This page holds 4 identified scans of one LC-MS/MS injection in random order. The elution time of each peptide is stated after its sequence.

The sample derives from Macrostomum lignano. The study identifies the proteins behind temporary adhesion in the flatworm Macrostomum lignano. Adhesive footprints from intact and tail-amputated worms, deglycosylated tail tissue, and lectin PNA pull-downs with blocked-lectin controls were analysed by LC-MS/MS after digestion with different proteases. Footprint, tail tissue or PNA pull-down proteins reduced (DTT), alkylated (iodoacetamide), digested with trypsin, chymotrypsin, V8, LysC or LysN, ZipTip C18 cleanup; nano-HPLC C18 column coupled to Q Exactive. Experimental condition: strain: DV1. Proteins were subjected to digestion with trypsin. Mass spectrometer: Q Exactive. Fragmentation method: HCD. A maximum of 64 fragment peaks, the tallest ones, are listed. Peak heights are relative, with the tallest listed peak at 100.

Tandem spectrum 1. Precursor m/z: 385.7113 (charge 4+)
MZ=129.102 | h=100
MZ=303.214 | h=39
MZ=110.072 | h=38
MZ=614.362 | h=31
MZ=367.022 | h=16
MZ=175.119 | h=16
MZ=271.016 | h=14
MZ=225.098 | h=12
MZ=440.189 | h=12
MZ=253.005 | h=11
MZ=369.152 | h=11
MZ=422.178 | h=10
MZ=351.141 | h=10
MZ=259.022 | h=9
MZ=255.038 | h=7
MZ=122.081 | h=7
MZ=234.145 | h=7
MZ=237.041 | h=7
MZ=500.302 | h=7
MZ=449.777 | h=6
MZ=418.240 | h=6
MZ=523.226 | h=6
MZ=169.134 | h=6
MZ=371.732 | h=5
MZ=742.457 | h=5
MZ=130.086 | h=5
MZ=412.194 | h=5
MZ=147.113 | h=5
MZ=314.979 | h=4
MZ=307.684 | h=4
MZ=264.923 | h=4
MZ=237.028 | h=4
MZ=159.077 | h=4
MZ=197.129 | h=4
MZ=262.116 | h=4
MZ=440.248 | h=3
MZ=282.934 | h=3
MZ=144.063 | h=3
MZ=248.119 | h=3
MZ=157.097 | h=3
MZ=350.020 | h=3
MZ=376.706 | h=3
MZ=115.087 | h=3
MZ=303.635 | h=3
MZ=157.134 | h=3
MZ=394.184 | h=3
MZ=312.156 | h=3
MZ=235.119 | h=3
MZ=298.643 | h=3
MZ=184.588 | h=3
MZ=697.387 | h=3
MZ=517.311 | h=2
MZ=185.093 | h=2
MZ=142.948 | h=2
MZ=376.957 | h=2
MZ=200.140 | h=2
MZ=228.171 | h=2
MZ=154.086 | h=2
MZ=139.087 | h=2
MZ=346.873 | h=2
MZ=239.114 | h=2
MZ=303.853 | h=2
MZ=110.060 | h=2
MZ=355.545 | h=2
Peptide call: HSGSATTGVKPVDKR (99%)
Marked peaks:
MZ=129.102 | h=100 | ion=internal-GV-CO
MZ=303.214 | h=39 | ion=y2+
MZ=110.072 | h=38 | ion=H immonium
MZ=614.362 | h=31 | ion=y5+
MZ=367.022 | h=16 | ion=unassigned
MZ=175.119 | h=16 | ion=y1+
MZ=271.016 | h=14 | ion=unassigned
MZ=225.098 | h=12 | ion=b2+
MZ=440.189 | h=12 | ion=b5+
MZ=253.005 | h=11 | ion=unassigned
MZ=369.152 | h=11 | ion=b4+
MZ=422.178 | h=10 | ion=b5-H2O+
MZ=351.141 | h=10 | ion=b4-H2O+
MZ=259.022 | h=9 | ion=unassigned
MZ=255.038 | h=7 | ion=unassigned
MZ=122.081 | h=7 | ion=unassigned
MZ=234.145 | h=7 | ion=unassigned
MZ=237.041 | h=7 | ion=unassigned
MZ=500.302 | h=7 | ion=y9++
MZ=449.777 | h=6 | ion=y8++
MZ=418.240 | h=6 | ion=y3+
MZ=523.226 | h=6 | ion=b6-H2O+
MZ=169.134 | h=6 | ion=internal-PV-CO
MZ=371.732 | h=5 | ion=y6++
MZ=742.457 | h=5 | ion=y6+
MZ=130.086 | h=5 | ion=unassigned
MZ=412.194 | h=5 | ion=a5+
MZ=147.113 | h=5 | ion=unassigned
MZ=314.979 | h=4 | ion=unassigned
MZ=307.684 | h=4 | ion=y5++
MZ=264.923 | h=4 | ion=unassigned
MZ=237.028 | h=4 | ion=unassigned
MZ=159.077 | h=4 | ion=internal-SA
MZ=197.129 | h=4 | ion=internal-PV
MZ=262.116 | h=4 | ion=b6-H2O++
MZ=440.248 | h=3 | ion=internal-KPVD
MZ=282.934 | h=3 | ion=unassigned
MZ=144.063 | h=3 | ion=unassigned
MZ=248.119 | h=3 | ion=unassigned
MZ=157.097 | h=3 | ion=internal-GV
MZ=350.020 | h=3 | ion=unassigned
MZ=376.706 | h=3 | ion=unassigned
MZ=115.087 | h=3 | ion=unassigned
MZ=303.635 | h=3 | ion=unassigned
MZ=157.134 | h=3 | ion=unassigned
MZ=394.184 | h=3 | ion=unassigned
MZ=312.156 | h=3 | ion=internal-PVD
MZ=235.119 | h=3 | ion=unassigned
MZ=298.643 | h=3 | ion=unassigned
MZ=184.588 | h=3 | ion=unassigned
MZ=697.387 | h=3 | ion=unassigned
MZ=517.311 | h=2 | ion=y4+
MZ=185.093 | h=2 | ion=unassigned
MZ=142.948 | h=2 | ion=unassigned
MZ=376.957 | h=2 | ion=unassigned
MZ=200.140 | h=2 | ion=unassigned
MZ=228.171 | h=2 | ion=internal-VK
MZ=154.086 | h=2 | ion=unassigned
MZ=139.087 | h=2 | ion=unassigned
MZ=346.873 | h=2 | ion=unassigned
MZ=239.114 | h=2 | ion=unassigned
MZ=303.853 | h=2 | ion=unassigned
MZ=110.060 | h=2 | ion=unassigned
MZ=355.545 | h=2 | ion=unassigned
tR = 13.1 min

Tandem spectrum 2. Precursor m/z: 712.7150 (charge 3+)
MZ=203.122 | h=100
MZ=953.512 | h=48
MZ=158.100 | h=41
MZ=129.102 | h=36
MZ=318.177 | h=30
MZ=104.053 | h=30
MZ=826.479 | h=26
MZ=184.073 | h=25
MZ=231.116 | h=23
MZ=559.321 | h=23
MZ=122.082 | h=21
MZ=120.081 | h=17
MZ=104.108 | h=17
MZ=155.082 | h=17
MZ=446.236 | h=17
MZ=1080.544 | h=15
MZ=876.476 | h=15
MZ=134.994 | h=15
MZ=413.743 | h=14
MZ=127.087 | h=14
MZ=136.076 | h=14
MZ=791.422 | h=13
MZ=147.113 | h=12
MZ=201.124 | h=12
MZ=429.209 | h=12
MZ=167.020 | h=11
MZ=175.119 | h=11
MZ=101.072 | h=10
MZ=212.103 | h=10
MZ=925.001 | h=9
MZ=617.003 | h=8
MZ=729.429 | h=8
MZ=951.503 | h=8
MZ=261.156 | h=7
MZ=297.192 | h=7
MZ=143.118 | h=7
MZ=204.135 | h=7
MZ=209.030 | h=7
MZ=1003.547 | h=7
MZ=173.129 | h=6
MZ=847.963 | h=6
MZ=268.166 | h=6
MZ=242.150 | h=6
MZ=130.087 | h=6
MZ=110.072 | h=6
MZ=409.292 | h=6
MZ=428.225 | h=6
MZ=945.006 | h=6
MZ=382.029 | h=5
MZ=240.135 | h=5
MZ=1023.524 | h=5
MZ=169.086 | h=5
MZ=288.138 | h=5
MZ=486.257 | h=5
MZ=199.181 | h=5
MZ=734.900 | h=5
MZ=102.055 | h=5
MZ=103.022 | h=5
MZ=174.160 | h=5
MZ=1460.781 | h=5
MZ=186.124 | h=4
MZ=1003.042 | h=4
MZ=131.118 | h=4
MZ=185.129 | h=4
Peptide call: MVGPGLNLRQDEPGIIQGGGK (99%)
Marked peaks:
MZ=203.122 | h=100 | ion=a2+
MZ=953.512 | h=48 | ion=y19++
MZ=158.100 | h=41 | ion=unassigned
MZ=129.102 | h=36 | ion=y1-H2O+
MZ=318.177 | h=30 | ion=y4+
MZ=104.053 | h=30 | ion=M immonium
MZ=826.479 | h=26 | ion=y9+
MZ=184.073 | h=25 | ion=unassigned
MZ=231.116 | h=23 | ion=b2+
MZ=559.321 | h=23 | ion=y6+
MZ=122.082 | h=21 | ion=unassigned
MZ=120.081 | h=17 | ion=unassigned
MZ=104.108 | h=17 | ion=unassigned
MZ=155.082 | h=17 | ion=internal-GP
MZ=446.236 | h=17 | ion=y5+
MZ=1080.544 | h=15 | ion=unassigned
MZ=876.476 | h=15 | ion=y17++
MZ=134.994 | h=15 | ion=unassigned
MZ=413.743 | h=14 | ion=y9++
MZ=127.087 | h=14 | ion=internal-GP-CO
MZ=136.076 | h=14 | ion=unassigned
MZ=791.422 | h=13 | ion=y15++
MZ=147.113 | h=12 | ion=y1+
MZ=201.124 | h=12 | ion=unassigned
MZ=429.209 | h=12 | ion=y5-NH3+
MZ=167.020 | h=11 | ion=unassigned
MZ=175.119 | h=11 | ion=unassigned
MZ=101.072 | h=10 | ion=Q immonium
MZ=212.103 | h=10 | ion=internal-GPG
MZ=925.001 | h=9 | ion=y18++
MZ=617.003 | h=8 | ion=y18+++
MZ=729.429 | h=8 | ion=y8+
MZ=951.503 | h=8 | ion=unassigned
MZ=261.156 | h=7 | ion=y3+
MZ=297.192 | h=7 | ion=unassigned
MZ=143.118 | h=7 | ion=unassigned
MZ=204.135 | h=7 | ion=y2+
MZ=209.030 | h=7 | ion=unassigned
MZ=1003.547 | h=7 | ion=y20++ isotope
MZ=173.129 | h=6 | ion=unassigned
MZ=847.963 | h=6 | ion=y16++
MZ=268.166 | h=6 | ion=internal-PGL
MZ=242.150 | h=6 | ion=internal-IQ
MZ=130.087 | h=6 | ion=y1-NH3+
MZ=110.072 | h=6 | ion=unassigned
MZ=409.292 | h=6 | ion=unassigned
MZ=428.225 | h=6 | ion=unassigned
MZ=945.006 | h=6 | ion=y19-NH3++
MZ=382.029 | h=5 | ion=unassigned
MZ=240.135 | h=5 | ion=unassigned
MZ=1023.524 | h=5 | ion=unassigned
MZ=169.086 | h=5 | ion=unassigned
MZ=288.138 | h=5 | ion=b3+
MZ=486.257 | h=5 | ion=unassigned
MZ=199.181 | h=5 | ion=unassigned
MZ=734.900 | h=5 | ion=unassigned
MZ=102.055 | h=5 | ion=E immonium
MZ=103.022 | h=5 | ion=unassigned
MZ=174.160 | h=5 | ion=unassigned
MZ=1460.781 | h=5 | ion=unassigned
MZ=186.124 | h=4 | ion=y2-H2O+
MZ=1003.042 | h=4 | ion=y20++
MZ=131.118 | h=4 | ion=unassigned
MZ=185.129 | h=4 | ion=unassigned
tR = 41.2 min

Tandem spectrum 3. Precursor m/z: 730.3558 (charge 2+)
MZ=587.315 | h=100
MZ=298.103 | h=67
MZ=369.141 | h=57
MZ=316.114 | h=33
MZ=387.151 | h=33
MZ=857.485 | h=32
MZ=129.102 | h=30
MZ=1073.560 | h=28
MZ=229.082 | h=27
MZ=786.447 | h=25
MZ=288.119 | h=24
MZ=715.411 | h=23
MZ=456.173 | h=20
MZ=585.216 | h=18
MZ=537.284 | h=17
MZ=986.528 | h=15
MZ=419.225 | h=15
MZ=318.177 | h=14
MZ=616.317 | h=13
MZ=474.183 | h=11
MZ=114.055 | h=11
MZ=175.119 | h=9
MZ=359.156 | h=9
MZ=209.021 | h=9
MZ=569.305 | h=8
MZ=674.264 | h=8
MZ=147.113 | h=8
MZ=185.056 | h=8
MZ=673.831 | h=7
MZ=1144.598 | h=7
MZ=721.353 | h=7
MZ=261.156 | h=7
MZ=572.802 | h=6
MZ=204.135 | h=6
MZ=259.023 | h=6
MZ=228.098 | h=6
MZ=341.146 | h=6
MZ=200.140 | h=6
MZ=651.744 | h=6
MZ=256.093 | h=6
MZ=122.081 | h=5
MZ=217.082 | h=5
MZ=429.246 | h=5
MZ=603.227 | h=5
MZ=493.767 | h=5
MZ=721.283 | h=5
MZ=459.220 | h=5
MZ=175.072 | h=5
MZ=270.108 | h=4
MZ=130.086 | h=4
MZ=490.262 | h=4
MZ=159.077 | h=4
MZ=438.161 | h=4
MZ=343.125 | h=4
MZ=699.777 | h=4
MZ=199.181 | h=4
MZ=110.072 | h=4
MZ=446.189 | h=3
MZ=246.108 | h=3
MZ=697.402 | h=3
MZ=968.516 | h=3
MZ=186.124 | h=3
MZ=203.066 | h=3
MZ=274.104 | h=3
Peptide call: (ac)-ADSASEAAKPATGGGK (99%)
Marked peaks:
MZ=587.315 | h=100 | ion=y7+
MZ=298.103 | h=67 | ion=b3-H2O+
MZ=369.141 | h=57 | ion=b4-H2O+
MZ=316.114 | h=33 | ion=b3+
MZ=387.151 | h=33 | ion=b4+
MZ=857.485 | h=32 | ion=y10+
MZ=129.102 | h=30 | ion=y1-H2O+
MZ=1073.560 | h=28 | ion=y12+
MZ=229.082 | h=27 | ion=b2+
MZ=786.447 | h=25 | ion=y9+
MZ=288.119 | h=24 | ion=a3+
MZ=715.411 | h=23 | ion=y8+
MZ=456.173 | h=20 | ion=b5-H2O+
MZ=585.216 | h=18 | ion=b6-H2O+
MZ=537.284 | h=17 | ion=y12++
MZ=986.528 | h=15 | ion=y11+
MZ=419.225 | h=15 | ion=y5+
MZ=318.177 | h=14 | ion=y4+
MZ=616.317 | h=13 | ion=y14++
MZ=474.183 | h=11 | ion=b5+
MZ=114.055 | h=11 | ion=b1+
MZ=175.119 | h=9 | ion=unassigned
MZ=359.156 | h=9 | ion=a4+
MZ=209.021 | h=9 | ion=unassigned
MZ=569.305 | h=8 | ion=y7-H2O+
MZ=674.264 | h=8 | ion=b7+
MZ=147.113 | h=8 | ion=y1+
MZ=185.056 | h=8 | ion=internal-DS-H2O
MZ=673.831 | h=7 | ion=y15++
MZ=1144.598 | h=7 | ion=y13+
MZ=721.353 | h=7 | ion=p-H2O++
MZ=261.156 | h=7 | ion=y3+
MZ=572.802 | h=6 | ion=y13++
MZ=204.135 | h=6 | ion=y2+
MZ=259.023 | h=6 | ion=unassigned
MZ=228.098 | h=6 | ion=internal-SAS-H2O
MZ=341.146 | h=6 | ion=unassigned
MZ=200.140 | h=6 | ion=internal-AK
MZ=651.744 | h=6 | ion=unassigned
MZ=256.093 | h=6 | ion=internal-DSA-H2O
MZ=122.081 | h=5 | ion=unassigned
MZ=217.082 | h=5 | ion=internal-SE
MZ=429.246 | h=5 | ion=y10++
MZ=603.227 | h=5 | ion=b6+
MZ=493.767 | h=5 | ion=y11++
MZ=721.283 | h=5 | ion=unassigned
MZ=459.220 | h=5 | ion=unassigned
MZ=175.072 | h=5 | ion=internal-DS-CO
MZ=270.108 | h=4 | ion=unassigned
MZ=130.086 | h=4 | ion=y1-NH3+
MZ=490.262 | h=4 | ion=y6+
MZ=159.077 | h=4 | ion=internal-SA
MZ=438.161 | h=4 | ion=unassigned
MZ=343.125 | h=4 | ion=unassigned
MZ=699.777 | h=4 | ion=unassigned
MZ=199.181 | h=4 | ion=unassigned
MZ=110.072 | h=4 | ion=unassigned
MZ=446.189 | h=3 | ion=a5+
MZ=246.108 | h=3 | ion=internal-SAS
MZ=697.402 | h=3 | ion=y8-H2O+
MZ=968.516 | h=3 | ion=y11-H2O+
MZ=186.124 | h=3 | ion=y2-H2O+
MZ=203.066 | h=3 | ion=internal-DS
MZ=274.104 | h=3 | ion=internal-DSA
tR = 20.1 min

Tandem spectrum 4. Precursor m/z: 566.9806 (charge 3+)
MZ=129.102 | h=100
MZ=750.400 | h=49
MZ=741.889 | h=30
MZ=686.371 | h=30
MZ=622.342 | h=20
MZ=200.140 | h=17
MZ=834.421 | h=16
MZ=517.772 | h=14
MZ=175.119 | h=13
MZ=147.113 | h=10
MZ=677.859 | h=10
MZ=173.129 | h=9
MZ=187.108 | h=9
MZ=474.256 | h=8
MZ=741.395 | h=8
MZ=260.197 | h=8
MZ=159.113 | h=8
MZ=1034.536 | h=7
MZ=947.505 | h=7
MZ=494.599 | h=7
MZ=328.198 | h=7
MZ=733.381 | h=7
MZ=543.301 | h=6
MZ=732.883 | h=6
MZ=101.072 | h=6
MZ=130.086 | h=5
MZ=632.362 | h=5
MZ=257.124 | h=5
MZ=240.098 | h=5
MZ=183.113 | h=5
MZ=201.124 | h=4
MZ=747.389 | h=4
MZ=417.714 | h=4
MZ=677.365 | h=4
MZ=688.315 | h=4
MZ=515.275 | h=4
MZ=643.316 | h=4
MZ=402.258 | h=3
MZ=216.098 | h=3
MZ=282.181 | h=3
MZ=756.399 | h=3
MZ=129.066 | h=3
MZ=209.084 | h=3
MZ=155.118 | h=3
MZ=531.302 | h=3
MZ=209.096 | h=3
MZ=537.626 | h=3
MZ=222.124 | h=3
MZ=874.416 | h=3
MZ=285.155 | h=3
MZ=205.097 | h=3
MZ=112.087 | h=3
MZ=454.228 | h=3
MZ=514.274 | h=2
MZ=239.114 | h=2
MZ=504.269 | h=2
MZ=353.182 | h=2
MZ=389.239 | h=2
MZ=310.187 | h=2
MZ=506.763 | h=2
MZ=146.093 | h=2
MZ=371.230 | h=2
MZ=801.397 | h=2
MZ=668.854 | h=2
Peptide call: AKQQLTQQLEEARR (99%)
Marked peaks:
MZ=129.102 | h=100 | ion=unassigned
MZ=750.400 | h=49 | ion=y12++
MZ=741.889 | h=30 | ion=y12-NH3++
MZ=686.371 | h=30 | ion=y11++
MZ=622.342 | h=20 | ion=y10++
MZ=200.140 | h=17 | ion=b2+
MZ=834.421 | h=16 | ion=unassigned
MZ=517.772 | h=14 | ion=unassigned
MZ=175.119 | h=13 | ion=y1+
MZ=147.113 | h=10 | ion=unassigned
MZ=677.859 | h=10 | ion=y11-NH3++
MZ=173.129 | h=9 | ion=unassigned
MZ=187.108 | h=9 | ion=unassigned
MZ=474.256 | h=8 | ion=unassigned
MZ=741.395 | h=8 | ion=y12-H2O++
MZ=260.197 | h=8 | ion=unassigned
MZ=159.113 | h=8 | ion=unassigned
MZ=1034.536 | h=7 | ion=unassigned
MZ=947.505 | h=7 | ion=unassigned
MZ=494.599 | h=7 | ion=unassigned
MZ=328.198 | h=7 | ion=b3+
MZ=733.381 | h=7 | ion=unassigned
MZ=543.301 | h=6 | ion=y13+++
MZ=732.883 | h=6 | ion=unassigned
MZ=101.072 | h=6 | ion=Q immonium
MZ=130.086 | h=5 | ion=unassigned
MZ=632.362 | h=5 | ion=unassigned
MZ=257.124 | h=5 | ion=internal-QQ
MZ=240.098 | h=5 | ion=unassigned
MZ=183.113 | h=5 | ion=b2-NH3+
MZ=201.124 | h=4 | ion=unassigned
MZ=747.389 | h=4 | ion=unassigned
MZ=417.714 | h=4 | ion=unassigned
MZ=677.365 | h=4 | ion=y11-H2O++
MZ=688.315 | h=4 | ion=unassigned
MZ=515.275 | h=4 | ion=y8++
MZ=643.316 | h=4 | ion=y5-NH3+
MZ=402.258 | h=3 | ion=y3+
MZ=216.098 | h=3 | ion=unassigned
MZ=282.181 | h=3 | ion=unassigned
MZ=756.399 | h=3 | ion=y6-NH3+
MZ=129.066 | h=3 | ion=unassigned
MZ=209.084 | h=3 | ion=unassigned
MZ=155.118 | h=3 | ion=unassigned
MZ=531.302 | h=3 | ion=y4+
MZ=209.096 | h=3 | ion=unassigned
MZ=537.626 | h=3 | ion=unassigned
MZ=222.124 | h=3 | ion=unassigned
MZ=874.416 | h=3 | ion=unassigned
MZ=285.155 | h=3 | ion=unassigned
MZ=205.097 | h=3 | ion=unassigned
MZ=112.087 | h=3 | ion=R-NH3 immonium
MZ=454.228 | h=3 | ion=unassigned
MZ=514.274 | h=2 | ion=y4-NH3+
MZ=239.114 | h=2 | ion=unassigned
MZ=504.269 | h=2 | ion=unassigned
MZ=353.182 | h=2 | ion=unassigned
MZ=389.239 | h=2 | ion=unassigned
MZ=310.187 | h=2 | ion=b3-H2O+
MZ=506.763 | h=2 | ion=y8-NH3++
MZ=146.093 | h=2 | ion=unassigned
MZ=371.230 | h=2 | ion=unassigned
MZ=801.397 | h=2 | ion=unassigned
MZ=668.854 | h=2 | ion=unassigned
tR = 25.4 min